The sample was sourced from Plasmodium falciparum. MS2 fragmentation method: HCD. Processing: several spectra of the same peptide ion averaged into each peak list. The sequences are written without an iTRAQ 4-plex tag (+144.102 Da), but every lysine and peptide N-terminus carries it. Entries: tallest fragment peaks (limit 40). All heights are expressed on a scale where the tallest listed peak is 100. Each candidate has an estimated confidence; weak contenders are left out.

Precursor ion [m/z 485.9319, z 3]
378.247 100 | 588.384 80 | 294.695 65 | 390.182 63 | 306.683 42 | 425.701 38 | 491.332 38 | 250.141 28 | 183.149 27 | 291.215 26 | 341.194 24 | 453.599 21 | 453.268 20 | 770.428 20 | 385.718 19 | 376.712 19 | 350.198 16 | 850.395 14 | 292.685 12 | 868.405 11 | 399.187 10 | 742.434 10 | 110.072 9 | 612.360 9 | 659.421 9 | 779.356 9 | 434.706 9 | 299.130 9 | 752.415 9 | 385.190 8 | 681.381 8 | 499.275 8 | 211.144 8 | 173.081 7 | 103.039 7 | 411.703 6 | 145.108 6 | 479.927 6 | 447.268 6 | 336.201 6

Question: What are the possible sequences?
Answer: RES(ph)LSAPISK (almost certain, 99%)

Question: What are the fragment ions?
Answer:
  145.108 intact tag
  183.149 int(PI-CO)
  211.144 int(PI)
  250.141 b3-H3PO4++
  291.215 y1
  294.695 y4++
  299.130 b3++
  306.683 b4-H3PO4++
  350.198 b5-H3PO4++
  378.247 y2
  385.718 b6-H3PO4++
  390.182 b5-H2O++
  399.187 b5++
  425.701 b6-H2O++
  434.706 b6++
  479.927 prec-H2O+++
  491.332 y3
  499.275 b3-H3PO4
  588.384 y4
  612.360 b4-H3PO4
  659.421 y5
  770.428 b6-H3PO4
  779.356 b5-H2O
  850.395 b6-H2O
  868.405 b6

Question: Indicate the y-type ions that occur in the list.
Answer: y1, y2, y3, y4 and y5.

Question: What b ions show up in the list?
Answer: b3, b5 and b6.

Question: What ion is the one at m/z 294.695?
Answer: The signal at m/z 294.695 corresponds to y4++, namely the last 4 residues (PISK), charge 2+.